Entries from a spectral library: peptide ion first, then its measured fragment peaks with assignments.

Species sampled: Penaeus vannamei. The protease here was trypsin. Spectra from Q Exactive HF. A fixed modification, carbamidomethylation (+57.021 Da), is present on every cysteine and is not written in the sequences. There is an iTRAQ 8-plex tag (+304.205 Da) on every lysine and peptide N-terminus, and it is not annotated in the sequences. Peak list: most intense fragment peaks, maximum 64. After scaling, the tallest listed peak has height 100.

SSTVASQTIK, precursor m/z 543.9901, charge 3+
101.071/8 <imm. Q>
105.066/4
110.071/6
141.093/5
143.101/7
143.110/4
145.099/14
147.110/6
153.108/4
159.077/5 <internal AS>
163.111/7
175.119/6
187.144/9
201.182/26
203.184/10
212.103/6
213.087/4
215.121/4
216.098/13 <internal SQ>
219.192/26
221.194/8
223.200/5
240.192/7
272.652/5
274.688/5
281.658/7
299.135/7
303.190/8
305.208/11 <intact tag>
323.216/5
331.194/15
340.198/8
375.715/8
388.250/4 <y4-H2O²⁺>
392.242/8 <b1>
418.740/4
419.235/4
433.267/5
450.314/7
451.315/100 <y1>
461.267/4 <b2-H2O>
479.274/6 <b2>
524.780/5
532.338/7
533.786/5
536.290/5
548.368/8
562.310/31 <b3-H2O>
564.398/37 <y2>
580.321/45 <b3>
631.405/12
651.391/8 <a4>
661.376/11 <b4-H2O>
665.447/25 <y3>
678.391/4
679.389/45 <b4>
750.427/34 <b5>
776.481/5 <y4-NH3>
784.486/5
819.443/8 <b6-H2O>
837.461/8 <b6>
880.540/4 <y5>
965.522/6 <b7>
1048.550/7 <b8-H2O>
Chance of being right: 99%

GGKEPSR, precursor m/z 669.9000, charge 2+
110.072/4
112.088/4 <imm. R-NH3>
141.094/3
143.101/10
143.110/6
145.099/13
145.110/7
147.110/3
157.109/3 <y1-H2O>
159.104/2
161.111/3
163.111/7
175.119/19 <y1>
188.151/3
201.182/46
203.184/7
219.193/33
221.194/5
305.211/6 <intact tag>
323.218/5
342.177/4 <y3-NH3>
359.204/33 <y3>
362.231/7 <b1>
386.215/19
419.254/3 <b2>
488.249/4 <y4>
490.802/5 <b4²⁺>
533.300/3
560.300/3
560.808/37
585.300/3
589.339/3
589.839/6
591.359/4
591.853/7
598.849/3
639.886/10
642.361/3
648.895/3
660.385/2
660.895/11 <precursor-H2O²⁺>
661.390/24 <precursor-NH3²⁺>
676.394/4
762.410/6
780.426/3
816.401/4
851.570/3 <b3>
878.492/3
952.596/3
954.482/4
974.576/4
977.563/6 <y6>
980.599/11 <b4>
1016.573/4
1017.566/8
1033.595/6
1034.589/100
1103.578/3
1119.614/3
1120.607/32
1176.688/7
1178.683/15
1194.693/20
1196.694/41
Chance of being right: 90%